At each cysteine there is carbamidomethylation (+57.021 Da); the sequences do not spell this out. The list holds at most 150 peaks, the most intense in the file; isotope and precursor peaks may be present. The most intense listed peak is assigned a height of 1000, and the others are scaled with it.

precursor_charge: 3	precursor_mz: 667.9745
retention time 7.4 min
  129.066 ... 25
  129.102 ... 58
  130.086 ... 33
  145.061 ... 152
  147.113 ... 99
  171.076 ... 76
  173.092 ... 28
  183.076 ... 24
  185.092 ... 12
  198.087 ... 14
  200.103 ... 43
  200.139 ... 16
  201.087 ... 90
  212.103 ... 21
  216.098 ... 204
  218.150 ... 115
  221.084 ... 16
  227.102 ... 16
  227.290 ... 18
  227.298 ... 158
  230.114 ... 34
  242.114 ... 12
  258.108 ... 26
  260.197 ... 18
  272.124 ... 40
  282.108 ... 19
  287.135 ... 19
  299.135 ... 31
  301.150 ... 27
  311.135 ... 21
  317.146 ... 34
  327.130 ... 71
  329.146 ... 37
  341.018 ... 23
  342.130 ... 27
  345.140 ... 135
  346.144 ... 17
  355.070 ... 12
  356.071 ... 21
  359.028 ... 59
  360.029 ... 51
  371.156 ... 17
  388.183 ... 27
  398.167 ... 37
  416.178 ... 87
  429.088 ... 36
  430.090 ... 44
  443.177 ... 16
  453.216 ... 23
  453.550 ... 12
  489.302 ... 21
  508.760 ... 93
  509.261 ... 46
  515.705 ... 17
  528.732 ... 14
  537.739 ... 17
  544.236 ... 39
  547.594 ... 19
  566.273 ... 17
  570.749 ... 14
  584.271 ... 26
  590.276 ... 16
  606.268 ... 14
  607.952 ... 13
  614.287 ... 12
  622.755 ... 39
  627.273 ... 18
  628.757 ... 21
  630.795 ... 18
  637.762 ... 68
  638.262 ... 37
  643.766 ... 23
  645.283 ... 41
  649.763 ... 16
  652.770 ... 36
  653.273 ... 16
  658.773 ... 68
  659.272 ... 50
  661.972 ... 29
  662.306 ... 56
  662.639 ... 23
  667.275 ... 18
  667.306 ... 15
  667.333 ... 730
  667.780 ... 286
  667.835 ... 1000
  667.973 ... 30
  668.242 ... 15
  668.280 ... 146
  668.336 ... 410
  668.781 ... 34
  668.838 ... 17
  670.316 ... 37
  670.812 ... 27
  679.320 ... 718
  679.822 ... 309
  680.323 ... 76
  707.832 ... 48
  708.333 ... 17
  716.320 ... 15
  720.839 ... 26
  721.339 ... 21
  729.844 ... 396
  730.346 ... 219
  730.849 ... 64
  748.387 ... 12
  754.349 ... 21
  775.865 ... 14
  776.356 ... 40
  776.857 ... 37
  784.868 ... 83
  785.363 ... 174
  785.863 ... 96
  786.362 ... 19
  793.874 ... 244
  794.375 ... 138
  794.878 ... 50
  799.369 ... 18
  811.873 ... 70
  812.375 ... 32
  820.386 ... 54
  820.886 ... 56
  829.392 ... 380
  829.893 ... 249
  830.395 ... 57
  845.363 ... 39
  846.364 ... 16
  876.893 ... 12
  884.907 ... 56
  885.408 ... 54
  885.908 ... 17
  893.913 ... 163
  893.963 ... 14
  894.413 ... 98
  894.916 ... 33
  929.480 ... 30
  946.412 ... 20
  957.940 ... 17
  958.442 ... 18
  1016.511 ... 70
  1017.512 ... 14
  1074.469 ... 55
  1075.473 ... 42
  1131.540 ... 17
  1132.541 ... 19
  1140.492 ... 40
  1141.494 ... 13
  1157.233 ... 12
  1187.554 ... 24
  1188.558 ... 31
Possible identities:
- SGAEAQTPEDSPNRSGAEAK: confident, 99%
Monoisotopic mass: 2000.9035 Da | Precursor error: -0.9 ppm | Matched intensity: 58% | Bonds covered: 13 of 19 | Order taken from the database: P12-E18
Peak identities: 129.066: internal GA; 129.102: y1-H2O; 130.086: y1-NH3; 145.061: b2; 147.113: y1; 173.092: internal AE-CO; 183.076: internal AE-H2O; 185.092: internal SP; 198.087: b3-H2O; 200.103: internal AQ; 200.139: y2-H2O; 201.087: internal AE; 212.103: internal PN; 216.098: b3; 218.150: y2; 227.102: internal PE; 230.114: internal QT; 258.108: internal GAE; 272.124: internal AEA; 299.135: internal SPN; 301.150: internal AQT; 311.135: internal EAQ-H2O; 317.146: a4; 327.130: b4-H2O; 329.146: internal EAQ; 342.130: internal PED; 345.140: b4; 346.144: b4 iso1; 388.183: a5; 398.167: b5-H2O; 416.178: b5; 443.177: internal TPED; 508.760: y10(2+); 509.261: y10(2+) iso1; 544.236: b6; 566.273: y11(2+); 627.273: b7-H2O; 630.795: y12(2+); 645.283: b7; 661.972: parent-H2O(3+); 662.306: parent-NH3(3+); 662.639: parent-NH3(3+) iso1; 667.973: parent(3+); 670.316: y13-H2O(2+); 670.812: y13-H2O(2+) iso1; 679.320: y13(2+); 679.822: y13(2+) iso1; 680.323: y13(2+) iso2; 720.839: y14-H2O(2+); 721.339: y14-H2O(2+) iso1; 729.844: y14(2+); 730.346: y14(2+) iso1; 730.849: y14(2+) iso2; 784.868: y15-H2O(2+); 785.363: y15-NH3(2+); 785.863: y15-NH3(2+) iso1; 786.362: y15-NH3(2+) iso2; 793.874: y15(2+); 794.375: y15(2+) iso1; 794.878: y15(2+) iso2; 820.386: y16-H2O(2+); 820.886: y16-H2O(2+) iso1; 829.392: y16(2+); 829.893: y16(2+) iso1; 830.395: y16(2+) iso2; 884.907: y17-H2O(2+); 885.408: y17-H2O(2+) iso1; 885.908: y17-H2O(2+) iso2; 893.913: y17(2+); 894.413: y17(2+) iso1; 894.916: y17(2+) iso2; 929.480: y9; 957.940: y19(2+); 958.442: y19(2+) iso1; 1016.511: y10; 1017.512: y10 iso1; 1131.540: y11; 1132.541: y11 iso1

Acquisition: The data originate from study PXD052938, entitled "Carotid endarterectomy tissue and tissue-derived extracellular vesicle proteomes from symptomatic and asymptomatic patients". The specimen is from Homo sapiens. Proteins were subjected to digestion with trypsin. Fragmentation by HCD; spectra measured on Orbitrap Exploris 480.